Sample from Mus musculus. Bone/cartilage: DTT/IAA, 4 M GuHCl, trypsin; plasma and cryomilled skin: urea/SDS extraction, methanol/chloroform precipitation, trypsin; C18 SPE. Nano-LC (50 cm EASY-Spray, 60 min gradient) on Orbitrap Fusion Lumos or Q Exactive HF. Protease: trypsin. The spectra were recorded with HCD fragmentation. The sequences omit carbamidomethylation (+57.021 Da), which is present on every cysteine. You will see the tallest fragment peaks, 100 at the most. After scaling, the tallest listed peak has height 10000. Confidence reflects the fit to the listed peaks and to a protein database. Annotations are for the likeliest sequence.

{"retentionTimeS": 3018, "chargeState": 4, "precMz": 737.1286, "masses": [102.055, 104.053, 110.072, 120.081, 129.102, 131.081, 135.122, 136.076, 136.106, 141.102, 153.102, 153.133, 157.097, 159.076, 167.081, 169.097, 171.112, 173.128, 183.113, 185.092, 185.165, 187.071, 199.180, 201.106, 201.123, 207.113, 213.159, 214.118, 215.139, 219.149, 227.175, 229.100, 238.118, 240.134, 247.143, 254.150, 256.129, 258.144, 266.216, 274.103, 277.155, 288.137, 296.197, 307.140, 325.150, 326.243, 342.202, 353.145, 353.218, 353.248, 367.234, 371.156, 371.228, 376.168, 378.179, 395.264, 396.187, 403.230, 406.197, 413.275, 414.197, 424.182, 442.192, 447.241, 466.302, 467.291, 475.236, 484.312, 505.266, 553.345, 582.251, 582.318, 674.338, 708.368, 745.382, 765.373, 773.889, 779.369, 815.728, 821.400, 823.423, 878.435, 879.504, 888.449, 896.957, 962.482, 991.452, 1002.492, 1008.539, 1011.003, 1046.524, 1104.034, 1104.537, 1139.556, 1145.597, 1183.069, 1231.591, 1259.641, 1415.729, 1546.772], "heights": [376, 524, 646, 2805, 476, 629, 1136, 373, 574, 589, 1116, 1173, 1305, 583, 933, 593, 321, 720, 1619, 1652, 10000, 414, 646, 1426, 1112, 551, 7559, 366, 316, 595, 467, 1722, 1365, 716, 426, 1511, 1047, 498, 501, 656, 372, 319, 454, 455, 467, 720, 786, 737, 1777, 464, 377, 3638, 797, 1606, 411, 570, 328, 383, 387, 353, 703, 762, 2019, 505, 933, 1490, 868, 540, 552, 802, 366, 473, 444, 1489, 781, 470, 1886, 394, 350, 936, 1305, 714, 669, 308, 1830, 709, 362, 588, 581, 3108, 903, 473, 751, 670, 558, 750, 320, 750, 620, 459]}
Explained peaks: y1 +K(+6.02) 153.133, y2 +L 266.216, y3 +S 353.248, y4 +N 467.291, y5 +D 582.318, y6 +Y 745.382, y7 +K(+6.02) 879.504, y8 +E 1008.539, y9 +H 1145.597, y10 +N 1259.641, y12 +GV 1415.729, y12++ 708.368, y13 +M 1546.772, y13++ 773.889, y14++ +V 823.423, y15++ +F 896.957, y16++ +M 962.482, y17++ +P 1011.003, y17+++ 674.338, y18++ +A 1046.524, y19++ +D 1104.034, y20++ +A 1139.556, y21++ +S 1183.069, y22++ +P 1231.591, y22+++ 821.400, b2 +VI 213.159, b3 +I 326.243, b4 +S 413.275, b5 +A 484.312, y1-H2O 135.122, y1-NH3 136.106, y13-NH3++ 765.373, y15-NH3++ 888.449, y17-NH3++ 1002.492, b4-H2O 395.264, b5-H2O 466.302, a2 185.165, int GV-CO 129.102, int SA-CO 131.081, int AP-CO 141.102, int GV 157.097, int SA 159.076, int PS-H2O 167.081, int AP 169.097, int IS-CO 173.128, int IS-H2O 183.113, int PS 185.092, int AD 187.071, int II-CO 199.180, int PM-CO 201.106, int IS 201.123, int VN 214.118, int FV-CO 219.149, int II 227.175, int PM 229.100, int SAP-H2O 238.118, int FV 247.143, int SAP 256.129, int SAD 274.103, int VMG 288.137, int PSAD 371.156, int PMF 376.168, int PSADA 442.192, int PMFV 475.236, imm(E) 102.055, imm(M) 104.053, imm(H) 110.072, imm(F) 120.081, imm(Y) 136.076, y19++ iso1 1104.537
Potential peptides:
1. VIISAPSADAPMFVMGVNHEK(+6.02)YDNSLK(+6.02) (99%)
Modified residues: a heavy SILAC label on K21 and a heavy SILAC label on K27
Mass error: -0.4 ppm
Matched intensity: 81%
Bonds covered: 24 of 26
Precursor neutral mass: 2944.485 Da
Stretches of unproven order: V1-I2, G16-V17